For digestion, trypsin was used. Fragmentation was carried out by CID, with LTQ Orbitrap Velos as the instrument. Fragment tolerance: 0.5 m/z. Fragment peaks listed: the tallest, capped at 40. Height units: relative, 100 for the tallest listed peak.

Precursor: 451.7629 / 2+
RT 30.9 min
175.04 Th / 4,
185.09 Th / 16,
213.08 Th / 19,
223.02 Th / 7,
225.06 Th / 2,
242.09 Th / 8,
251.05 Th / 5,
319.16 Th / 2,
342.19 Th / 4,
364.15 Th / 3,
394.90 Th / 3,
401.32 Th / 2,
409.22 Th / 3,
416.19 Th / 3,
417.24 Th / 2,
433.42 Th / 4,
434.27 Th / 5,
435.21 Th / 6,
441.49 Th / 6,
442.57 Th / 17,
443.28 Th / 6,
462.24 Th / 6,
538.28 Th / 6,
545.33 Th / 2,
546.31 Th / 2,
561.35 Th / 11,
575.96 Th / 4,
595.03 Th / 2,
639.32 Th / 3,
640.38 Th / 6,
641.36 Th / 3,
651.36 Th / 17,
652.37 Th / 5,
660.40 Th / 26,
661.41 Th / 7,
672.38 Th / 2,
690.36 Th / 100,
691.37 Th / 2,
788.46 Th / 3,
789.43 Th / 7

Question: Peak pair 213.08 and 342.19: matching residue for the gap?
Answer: A gap of 129.11 fits glutamate (E), residue mass 129.04.

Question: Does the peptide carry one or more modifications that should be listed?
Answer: None to report.

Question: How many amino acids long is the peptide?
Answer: The peptide is 8 residues long.

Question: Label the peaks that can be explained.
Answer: 462.24 [y4], 561.35 [y5 +V], 690.36 [y6 +E], 789.43 [y7 +V], 213.08 [b2 +IV], 342.19 [b3 +E], 641.36 [b6 +VSL], 672.38 [y6-H2O], 185.09 [a2], 442.57 [precursor-H2O²⁺], 691.37 [y6 13C]

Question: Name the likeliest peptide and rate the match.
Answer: IVEVSLDK
Probability correct: 0.99

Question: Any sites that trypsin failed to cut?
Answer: Zero missed sites.